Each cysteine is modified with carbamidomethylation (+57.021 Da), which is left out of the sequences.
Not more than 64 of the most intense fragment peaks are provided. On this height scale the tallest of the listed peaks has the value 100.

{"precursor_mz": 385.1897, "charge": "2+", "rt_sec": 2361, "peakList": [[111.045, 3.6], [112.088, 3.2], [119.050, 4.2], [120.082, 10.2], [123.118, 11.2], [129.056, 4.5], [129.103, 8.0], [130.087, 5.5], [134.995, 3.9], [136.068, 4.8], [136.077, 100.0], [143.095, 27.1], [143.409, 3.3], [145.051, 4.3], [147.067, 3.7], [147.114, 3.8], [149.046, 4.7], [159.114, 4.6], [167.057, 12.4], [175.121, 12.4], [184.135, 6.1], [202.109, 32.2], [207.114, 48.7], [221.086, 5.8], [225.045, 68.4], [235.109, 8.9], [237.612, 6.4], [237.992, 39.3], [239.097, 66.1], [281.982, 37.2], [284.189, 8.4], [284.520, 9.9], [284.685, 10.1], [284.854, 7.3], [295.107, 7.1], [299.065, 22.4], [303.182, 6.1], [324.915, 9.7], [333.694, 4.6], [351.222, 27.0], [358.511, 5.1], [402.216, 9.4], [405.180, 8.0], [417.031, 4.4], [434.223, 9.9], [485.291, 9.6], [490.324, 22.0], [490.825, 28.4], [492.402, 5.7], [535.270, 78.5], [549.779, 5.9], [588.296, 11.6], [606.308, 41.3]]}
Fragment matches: 175.121 (y1), 303.182 (y2), 434.223 (y3), 535.270 (y4), 606.308 (y5), 235.109 (b2), 588.296 (y5-H2O), 207.114 (a2), 112.088 (immonium R-NH3), 136.077 (immonium Y)
Peptide call: YATMQR
Reliability: very high
Modifications: none
Precursor error: +7.8 ppm
Explained intensity: 35%
Bond coverage: 5 of 5
Source protein: Thyroid peroxidase (TPO, P07202)
Protein positions: 55-60
Organism: Homo sapiens
Observed mass: 768.365 Da

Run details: The sample was prepared from Homo sapiens. Which fragmentation method? HCD.